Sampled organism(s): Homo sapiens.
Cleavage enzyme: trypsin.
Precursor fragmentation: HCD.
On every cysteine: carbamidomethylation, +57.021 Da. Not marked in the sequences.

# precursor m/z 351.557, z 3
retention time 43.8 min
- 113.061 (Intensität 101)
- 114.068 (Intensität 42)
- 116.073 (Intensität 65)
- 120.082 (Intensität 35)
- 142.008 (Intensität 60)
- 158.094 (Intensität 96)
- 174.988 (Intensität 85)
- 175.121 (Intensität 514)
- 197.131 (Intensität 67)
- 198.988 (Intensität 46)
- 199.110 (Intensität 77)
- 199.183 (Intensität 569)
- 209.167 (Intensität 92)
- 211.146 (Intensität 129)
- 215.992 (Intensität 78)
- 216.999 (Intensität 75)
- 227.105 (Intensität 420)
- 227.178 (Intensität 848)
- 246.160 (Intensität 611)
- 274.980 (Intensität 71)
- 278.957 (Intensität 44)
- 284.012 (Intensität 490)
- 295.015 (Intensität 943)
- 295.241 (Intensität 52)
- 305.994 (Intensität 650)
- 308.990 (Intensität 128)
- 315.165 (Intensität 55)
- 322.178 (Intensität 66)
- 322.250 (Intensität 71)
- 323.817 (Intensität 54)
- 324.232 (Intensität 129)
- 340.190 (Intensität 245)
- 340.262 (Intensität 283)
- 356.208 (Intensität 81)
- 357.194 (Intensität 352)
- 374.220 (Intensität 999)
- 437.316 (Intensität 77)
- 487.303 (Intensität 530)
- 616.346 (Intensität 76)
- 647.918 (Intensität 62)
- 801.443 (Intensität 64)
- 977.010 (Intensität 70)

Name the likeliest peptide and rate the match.
LILPELQAR - confident, 99%

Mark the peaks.
374.220 is y3; 227.178 is b2; 246.160 is y2; 199.183 is a2; 487.303 is y4; 175.121 is y1; 227.105 is int(PE); 357.194 is y3-NH3; 340.262 is b3; 340.190 is int(LPE); 324.232 is int(ILP); 211.146 is int(LP); 158.094 is y1-NH3; 209.167 is b2-H2O; 356.208 is y3-H2O; 199.110 is int(PE-CO); 437.316 is b4; 616.346 is y5; 322.250 is b3-H2O; 322.178 is int(LPE-H2O)

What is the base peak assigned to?
m/z 374.220 is identified as y3, representing the last 3 residues (QAR), charge 1+.

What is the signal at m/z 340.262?
The ion observed at m/z 340.262 is b3. It represents the first 3 residues (LIL), charge 1+.

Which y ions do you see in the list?
y1, y2, y3, y4 and y5.

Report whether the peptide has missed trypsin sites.
The peptide contains none.